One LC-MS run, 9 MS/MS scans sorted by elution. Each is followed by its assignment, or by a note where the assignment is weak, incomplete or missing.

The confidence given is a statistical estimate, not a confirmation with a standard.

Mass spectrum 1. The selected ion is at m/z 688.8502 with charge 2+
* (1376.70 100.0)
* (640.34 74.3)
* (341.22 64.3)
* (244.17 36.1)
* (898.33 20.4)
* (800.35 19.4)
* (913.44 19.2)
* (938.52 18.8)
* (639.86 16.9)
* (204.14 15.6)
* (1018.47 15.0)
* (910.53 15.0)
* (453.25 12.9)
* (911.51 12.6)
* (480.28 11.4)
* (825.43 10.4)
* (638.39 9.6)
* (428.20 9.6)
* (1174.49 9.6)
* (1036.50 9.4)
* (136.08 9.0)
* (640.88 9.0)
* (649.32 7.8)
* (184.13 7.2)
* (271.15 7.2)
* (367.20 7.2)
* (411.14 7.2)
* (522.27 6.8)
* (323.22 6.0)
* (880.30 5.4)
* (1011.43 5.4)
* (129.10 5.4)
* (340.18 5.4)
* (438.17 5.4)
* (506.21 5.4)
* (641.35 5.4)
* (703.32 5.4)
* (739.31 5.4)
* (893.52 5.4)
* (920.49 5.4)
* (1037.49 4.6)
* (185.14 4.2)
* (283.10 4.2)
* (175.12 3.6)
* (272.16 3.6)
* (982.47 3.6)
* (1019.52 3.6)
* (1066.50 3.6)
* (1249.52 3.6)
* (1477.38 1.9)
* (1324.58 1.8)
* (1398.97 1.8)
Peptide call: RNS[Phospho]ISTPSLPPK, 65% / RNSIST[Phospho]PSLPPK, 15% / RNSIS[Phospho]TPSLPPK, 15%
Same sequence; the site is what is uncertain.
Labelled peaks (best match):
p: 1376.70
y3: 341.22
y2: 244.17
b9-H3PO4: 938.52
p-H3PO4(2+): 639.86
b9-H2O: 1018.47
b4-H3PO4: 453.25
b8-H3PO4: 825.43
y6: 638.39
b2: 271.15
y1-H2O: 129.10
b3-H3PO4: 340.18

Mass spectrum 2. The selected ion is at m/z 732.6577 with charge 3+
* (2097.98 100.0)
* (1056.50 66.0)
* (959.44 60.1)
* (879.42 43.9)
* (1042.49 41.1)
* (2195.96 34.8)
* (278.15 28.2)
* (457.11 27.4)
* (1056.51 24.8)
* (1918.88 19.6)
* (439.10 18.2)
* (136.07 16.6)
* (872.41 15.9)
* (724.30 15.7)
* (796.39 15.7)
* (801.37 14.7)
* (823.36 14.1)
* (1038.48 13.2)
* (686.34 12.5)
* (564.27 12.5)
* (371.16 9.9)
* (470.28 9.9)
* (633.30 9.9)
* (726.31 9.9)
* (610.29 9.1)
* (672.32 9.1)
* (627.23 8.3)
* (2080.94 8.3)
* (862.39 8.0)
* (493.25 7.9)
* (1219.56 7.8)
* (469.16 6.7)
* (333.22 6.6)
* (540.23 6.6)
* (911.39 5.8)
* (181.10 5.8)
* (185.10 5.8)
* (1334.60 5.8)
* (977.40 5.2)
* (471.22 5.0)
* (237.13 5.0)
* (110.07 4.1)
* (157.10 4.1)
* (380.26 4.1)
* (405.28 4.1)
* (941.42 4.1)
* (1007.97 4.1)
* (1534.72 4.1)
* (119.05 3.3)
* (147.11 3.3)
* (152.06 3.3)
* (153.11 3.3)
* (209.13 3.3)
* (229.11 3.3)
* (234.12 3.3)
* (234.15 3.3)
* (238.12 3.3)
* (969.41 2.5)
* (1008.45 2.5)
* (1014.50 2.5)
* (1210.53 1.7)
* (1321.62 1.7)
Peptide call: T[Phospho]PPTNASLDYPSADSEHVSK, 99%
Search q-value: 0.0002
Labelled peaks:
y10: 1056.50
y9: 959.44
b9-H3PO4: 879.42
b10-H3PO4: 1042.49
p: 2195.96
b3-H3PO4: 278.15
imm(Y): 136.07
y8: 872.41
y7: 801.37
y10-H2O: 1038.48
y6: 686.34
b6-H3PO4: 564.27
PSAD internal: 371.16
y4: 470.28
y11(2+): 610.29
y19(3+): 672.32
y11: 1219.56
b2-H3PO4: 181.10
y12: 1334.60
b9: 977.40
y9-H2O(2+): 471.22
HV internal: 237.13
imm(H): 110.07
y9-H2O: 941.42
y19(2+): 1007.97
y14: 1534.72
y1: 147.11

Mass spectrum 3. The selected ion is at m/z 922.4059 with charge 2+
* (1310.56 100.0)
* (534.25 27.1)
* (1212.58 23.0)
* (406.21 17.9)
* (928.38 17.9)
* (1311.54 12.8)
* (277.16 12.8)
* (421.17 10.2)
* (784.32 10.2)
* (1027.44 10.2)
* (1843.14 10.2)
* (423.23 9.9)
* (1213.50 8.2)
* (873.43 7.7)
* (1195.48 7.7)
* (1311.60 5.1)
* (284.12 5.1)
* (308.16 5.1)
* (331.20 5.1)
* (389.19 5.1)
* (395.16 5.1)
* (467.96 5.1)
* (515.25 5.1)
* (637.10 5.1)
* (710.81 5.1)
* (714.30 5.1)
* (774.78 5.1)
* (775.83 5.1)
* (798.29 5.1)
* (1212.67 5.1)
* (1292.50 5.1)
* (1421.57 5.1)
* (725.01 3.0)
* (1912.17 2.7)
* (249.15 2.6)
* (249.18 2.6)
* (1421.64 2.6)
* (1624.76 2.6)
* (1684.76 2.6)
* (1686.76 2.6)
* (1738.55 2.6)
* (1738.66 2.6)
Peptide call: LYEQPGEVDSLDS[Phospho]PSK, 80%
Labelled peaks:
y12: 1310.56
b4: 534.25
y12-H3PO4: 1212.58
y8: 928.38
b2: 277.16
YEQ internal: 421.17
y14(2+): 784.32
y9: 1027.44
y11: 1213.50
p-H3PO4(2+): 873.43
y11-H2O: 1195.48
y5-H3PO4: 515.25
y13-H2O(2+): 710.81
y14-NH3(2+): 775.83
y13-NH3: 1421.57

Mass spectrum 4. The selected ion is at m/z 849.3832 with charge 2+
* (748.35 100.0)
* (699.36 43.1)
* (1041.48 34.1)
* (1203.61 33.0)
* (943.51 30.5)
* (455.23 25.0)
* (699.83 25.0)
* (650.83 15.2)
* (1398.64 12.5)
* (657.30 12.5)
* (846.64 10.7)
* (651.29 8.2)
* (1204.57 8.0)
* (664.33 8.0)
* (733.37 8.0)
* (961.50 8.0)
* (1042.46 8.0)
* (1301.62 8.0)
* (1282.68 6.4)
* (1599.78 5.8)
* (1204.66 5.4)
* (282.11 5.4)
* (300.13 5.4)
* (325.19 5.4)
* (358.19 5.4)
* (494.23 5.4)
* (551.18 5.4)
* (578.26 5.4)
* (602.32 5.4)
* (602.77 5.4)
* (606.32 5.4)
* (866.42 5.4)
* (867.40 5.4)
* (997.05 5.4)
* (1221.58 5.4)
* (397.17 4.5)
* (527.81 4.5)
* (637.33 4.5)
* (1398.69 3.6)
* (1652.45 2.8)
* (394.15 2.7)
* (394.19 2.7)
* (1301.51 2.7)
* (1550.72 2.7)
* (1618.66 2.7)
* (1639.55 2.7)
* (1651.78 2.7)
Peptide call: SDPPPYPIS[Phospho]PTYQR, 85% / SDPPPYPISPT[Phospho]YQR, 15%
Same sequence; the site is what is uncertain.
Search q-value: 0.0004
Protein match: (thale cress) hypothetical protein (At2g30710, A0A178VNP5)
Protein positions: 42-55
Labelled peaks (best match):
y12(2+): 748.35
y12-H3PO4(2+): 699.36
y8: 1041.48
y10-H3PO4: 1203.61
y8-H3PO4: 943.51
PPPY internal: 455.23
y11(2+): 699.83
y11-H3PO4(2+): 650.83
y11: 1398.64
b6: 657.30
y10(2+): 651.29
y5: 664.33
y6-H3PO4: 733.37
y10: 1301.62
b3-H2O: 282.11
b5: 494.23
y10-H3PO4(2+): 602.32
y9(2+): 602.77
b4: 397.17

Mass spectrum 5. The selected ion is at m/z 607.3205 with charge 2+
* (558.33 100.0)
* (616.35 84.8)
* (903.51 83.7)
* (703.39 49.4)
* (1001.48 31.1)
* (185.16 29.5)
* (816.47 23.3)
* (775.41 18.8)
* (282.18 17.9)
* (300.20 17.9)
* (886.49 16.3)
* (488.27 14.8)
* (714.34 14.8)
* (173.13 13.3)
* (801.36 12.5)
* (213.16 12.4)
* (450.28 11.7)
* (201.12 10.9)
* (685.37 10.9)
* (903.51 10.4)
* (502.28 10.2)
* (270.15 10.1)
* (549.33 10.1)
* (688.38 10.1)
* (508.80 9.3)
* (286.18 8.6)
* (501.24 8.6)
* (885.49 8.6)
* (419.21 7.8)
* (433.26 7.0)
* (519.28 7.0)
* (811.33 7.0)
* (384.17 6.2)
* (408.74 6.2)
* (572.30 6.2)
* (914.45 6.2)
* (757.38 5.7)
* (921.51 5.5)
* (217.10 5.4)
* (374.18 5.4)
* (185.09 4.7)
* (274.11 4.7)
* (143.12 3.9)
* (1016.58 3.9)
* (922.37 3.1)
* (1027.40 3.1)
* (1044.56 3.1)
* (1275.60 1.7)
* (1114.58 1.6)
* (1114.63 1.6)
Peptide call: VLSLSPS[Phospho]FRK, 99%
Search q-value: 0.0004
Labelled peaks:
p-H3PO4(2+): 558.33
y5-H3PO4: 616.35
y8-H3PO4: 903.51
y6-H3PO4: 703.39
y8: 1001.48
a2: 185.16
y7-H3PO4: 816.47
b3-H2O: 282.18
b3: 300.20
y5: 714.34
LS-CO internal: 173.13
y6: 801.36
b2: 213.16
y3: 450.28
LS internal: 201.12
y9-H3PO4(2+): 508.80
y8(2+): 501.24
y3-NH3: 433.26
y7-H3PO4(2+): 408.74
y7: 914.45
y9-H3PO4: 1016.58
y9: 1114.58

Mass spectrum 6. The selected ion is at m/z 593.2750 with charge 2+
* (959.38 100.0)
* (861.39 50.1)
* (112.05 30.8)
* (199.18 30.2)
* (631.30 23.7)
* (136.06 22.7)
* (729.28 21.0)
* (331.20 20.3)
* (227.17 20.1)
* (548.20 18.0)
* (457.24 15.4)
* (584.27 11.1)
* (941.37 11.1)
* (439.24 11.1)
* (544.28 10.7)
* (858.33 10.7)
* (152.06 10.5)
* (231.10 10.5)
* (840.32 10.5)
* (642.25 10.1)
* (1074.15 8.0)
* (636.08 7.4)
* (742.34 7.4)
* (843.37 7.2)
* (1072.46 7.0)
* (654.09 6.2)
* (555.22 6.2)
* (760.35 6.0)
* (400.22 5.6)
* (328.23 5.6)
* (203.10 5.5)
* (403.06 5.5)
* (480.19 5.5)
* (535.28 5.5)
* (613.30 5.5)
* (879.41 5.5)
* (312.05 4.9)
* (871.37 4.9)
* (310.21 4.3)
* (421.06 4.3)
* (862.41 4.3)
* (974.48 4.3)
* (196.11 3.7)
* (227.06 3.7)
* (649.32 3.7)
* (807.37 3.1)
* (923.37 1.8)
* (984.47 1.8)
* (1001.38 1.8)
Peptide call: LITESSGS[Phospho]PSK, 98%
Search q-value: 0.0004
Labelled peaks:
y9: 959.38
y9-H3PO4: 861.39
a2: 199.18
y7-H3PO4: 631.30
y7: 729.28
y3: 331.20
b2: 227.17
y5-H3PO4: 457.24
p-H2O(2+): 584.27
y9-H2O: 941.37
y8: 858.33
TE internal: 231.10
y8-H2O: 840.32
y6: 642.25
y10: 1072.46
y5: 555.22
y8-H3PO4: 760.35
y4-H3PO4: 400.22
b3: 328.23
TE-CO internal: 203.10
y9(2+): 480.19
b3-H2O: 310.21
y10-H3PO4: 974.48

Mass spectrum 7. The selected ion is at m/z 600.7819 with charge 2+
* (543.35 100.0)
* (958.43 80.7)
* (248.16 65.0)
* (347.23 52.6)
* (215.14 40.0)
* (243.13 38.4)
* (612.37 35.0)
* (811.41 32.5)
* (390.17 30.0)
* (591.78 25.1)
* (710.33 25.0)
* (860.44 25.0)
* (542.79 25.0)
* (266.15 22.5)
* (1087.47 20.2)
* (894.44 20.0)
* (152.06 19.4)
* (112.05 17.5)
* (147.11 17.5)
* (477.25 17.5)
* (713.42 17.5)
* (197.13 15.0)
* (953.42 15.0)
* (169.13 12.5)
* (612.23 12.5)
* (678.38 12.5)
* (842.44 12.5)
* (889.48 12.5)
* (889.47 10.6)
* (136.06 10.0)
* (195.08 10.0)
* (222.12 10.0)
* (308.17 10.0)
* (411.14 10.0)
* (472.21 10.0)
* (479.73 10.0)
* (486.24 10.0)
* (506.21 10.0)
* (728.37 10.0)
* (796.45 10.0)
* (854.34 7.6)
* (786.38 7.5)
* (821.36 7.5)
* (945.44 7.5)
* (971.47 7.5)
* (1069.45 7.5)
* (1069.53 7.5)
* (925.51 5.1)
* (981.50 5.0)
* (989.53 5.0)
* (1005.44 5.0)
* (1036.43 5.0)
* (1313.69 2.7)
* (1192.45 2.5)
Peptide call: IEM[Oxidation]TS[Phospho]PVVTK, 95%
Labelled peaks:
y5: 543.35
y8: 958.43
y2: 248.16
y3: 347.23
a2: 215.14
b2: 243.13
y6-H3PO4: 612.37
y7: 811.41
b3: 390.17
p-H2O(2+): 591.78
y8-H3PO4: 860.44
y9: 1087.47
y8-CH4SO: 894.44
y1: 147.11
y7-H3PO4: 713.42
b8: 953.42
y8(2+): 479.73
b7: 854.34
y9-H2O: 1069.45
b9-H2O: 1036.43

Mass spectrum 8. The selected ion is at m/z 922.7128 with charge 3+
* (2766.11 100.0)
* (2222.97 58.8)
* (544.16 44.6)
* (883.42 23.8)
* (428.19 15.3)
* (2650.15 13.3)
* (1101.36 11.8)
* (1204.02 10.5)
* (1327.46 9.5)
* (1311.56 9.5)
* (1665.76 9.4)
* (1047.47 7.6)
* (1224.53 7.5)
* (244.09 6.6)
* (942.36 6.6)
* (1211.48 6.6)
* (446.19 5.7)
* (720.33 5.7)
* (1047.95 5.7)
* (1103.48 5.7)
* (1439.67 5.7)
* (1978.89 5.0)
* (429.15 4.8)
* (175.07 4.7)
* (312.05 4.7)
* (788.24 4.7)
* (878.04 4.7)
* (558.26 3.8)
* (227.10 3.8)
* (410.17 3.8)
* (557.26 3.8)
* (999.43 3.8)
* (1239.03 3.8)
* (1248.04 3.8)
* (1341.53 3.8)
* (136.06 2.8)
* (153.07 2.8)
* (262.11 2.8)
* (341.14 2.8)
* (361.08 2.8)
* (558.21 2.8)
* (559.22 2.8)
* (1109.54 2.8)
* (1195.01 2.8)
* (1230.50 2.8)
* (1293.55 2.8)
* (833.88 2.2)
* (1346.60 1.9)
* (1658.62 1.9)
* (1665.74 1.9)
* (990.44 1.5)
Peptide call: KPNPSETEPEDSKPEPSEDEPSSS[Phospho]S, 65% / KPNPSETEPEDSKPEPSEDEPSSSS[Phospho], 10% / KPNPSETEPEDSKPEPSEDEPSS[Phospho]SS, 10%
Same sequence; the site is what is uncertain.
Protein match: Probable protein phosphatase 2C 21 (PPC4-2, O81716)
Protein positions: 331-355
Labelled peaks (best match):
p: 2766.11
b20: 2222.97
y5: 544.16
b8: 883.42
y10: 1101.36
b22(2+): 1204.02
y12: 1327.46
b12: 1311.56
b15: 1665.76
b19(2+): 1047.47
b11: 1224.53
y17(2+): 942.36
y5-H3PO4: 446.19
b13(2+): 720.33
b20-NH3(2+): 1103.48
b13: 1439.67
b18: 1978.89
y2-H3PO4: 175.07
y7: 788.24
EP internal: 227.10
PEDSK internal: 557.26
b23-NH3(2+): 1239.03
y3-H3PO4: 262.11
PSEDE internal: 558.21
b22-H2O(2+): 1195.01
b12-H2O: 1293.55

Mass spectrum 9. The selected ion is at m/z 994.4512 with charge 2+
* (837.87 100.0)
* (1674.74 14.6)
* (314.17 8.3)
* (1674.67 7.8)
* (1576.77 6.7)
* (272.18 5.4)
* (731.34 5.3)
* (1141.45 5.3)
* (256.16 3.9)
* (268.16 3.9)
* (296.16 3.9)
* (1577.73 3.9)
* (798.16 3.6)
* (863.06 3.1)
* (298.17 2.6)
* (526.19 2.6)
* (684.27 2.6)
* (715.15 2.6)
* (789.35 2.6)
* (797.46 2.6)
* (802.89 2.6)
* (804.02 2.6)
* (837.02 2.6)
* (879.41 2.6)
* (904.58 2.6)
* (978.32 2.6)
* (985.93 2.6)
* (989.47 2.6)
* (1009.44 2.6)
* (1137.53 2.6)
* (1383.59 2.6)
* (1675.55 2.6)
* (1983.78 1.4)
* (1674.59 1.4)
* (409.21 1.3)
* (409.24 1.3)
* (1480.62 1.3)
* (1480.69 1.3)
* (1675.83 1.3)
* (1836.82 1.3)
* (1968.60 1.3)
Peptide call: [Acetyl]-ASIPPPELDNDSLASS[Phospho]PR, 65% / [Acetyl]-ASIPPPELDNDSLAS[Phospho]SPR, 10% / [Acetyl]-ASIPPPELDNDS[Phospho]LASSPR, 10%
Same sequence; the site is what is uncertain.
Labelled peaks (best match):
y15(2+): 837.87
y15: 1674.74
b3: 314.17
y15-H3PO4: 1576.77
y2: 272.18
y10: 1141.45
b3-H2O: 296.16
y14(2+): 789.35
p-NH3(2+): 985.93
y12: 1383.59
y13: 1480.62

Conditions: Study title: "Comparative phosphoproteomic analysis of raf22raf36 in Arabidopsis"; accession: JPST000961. The biological source of the sample is Arabidopsis thaliana. Enzyme used for proteolysis: trypsin. Tandem mass spectra were obtained on TripleTOF 5600.